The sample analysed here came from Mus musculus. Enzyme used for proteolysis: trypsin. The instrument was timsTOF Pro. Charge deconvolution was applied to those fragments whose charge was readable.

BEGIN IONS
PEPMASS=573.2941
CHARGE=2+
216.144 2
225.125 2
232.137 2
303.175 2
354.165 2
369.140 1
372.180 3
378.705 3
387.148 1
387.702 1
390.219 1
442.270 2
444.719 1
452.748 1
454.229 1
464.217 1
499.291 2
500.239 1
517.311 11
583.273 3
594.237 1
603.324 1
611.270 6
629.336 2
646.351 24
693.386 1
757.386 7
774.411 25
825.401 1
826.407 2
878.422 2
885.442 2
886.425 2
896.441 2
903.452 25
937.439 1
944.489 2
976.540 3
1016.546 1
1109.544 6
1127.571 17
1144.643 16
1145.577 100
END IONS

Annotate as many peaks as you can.
| m/z | ion |
|---|---|
| 232.137 | y2 +GR |
| 303.175 | y3 +A |
| 517.311 | y4 +K(hib) |
| 646.351 | y5 +E |
| 774.411 | y6 +Q |
| 387.702 | y6++ |
| 903.452 | y7 +E |
| 1016.546 | y8 +L |
| 372.180 | b3 +ELE |
| 500.239 | b4 +Q |
| 629.336 | y5-NH3 |
| 757.386 | y6-NH3 |
| 378.705 | y6-H2O++ |
| 885.442 | y7-H2O |
| 886.425 | y7-NH3 |
| 225.125 | b2-H2O |
| 354.165 | b3-H2O |
| 611.270 | b5-H2O |
| 825.401 | b6-H2O |
| 896.441 | b7-H2O |
| 1145.577 | precursor |
| 369.140 | internal-EQE-H2O |
| 387.148 | internal-EQE |

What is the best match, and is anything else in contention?
ELEQEK(hib)AGR - high, 90%

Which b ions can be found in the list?
b3 and b4.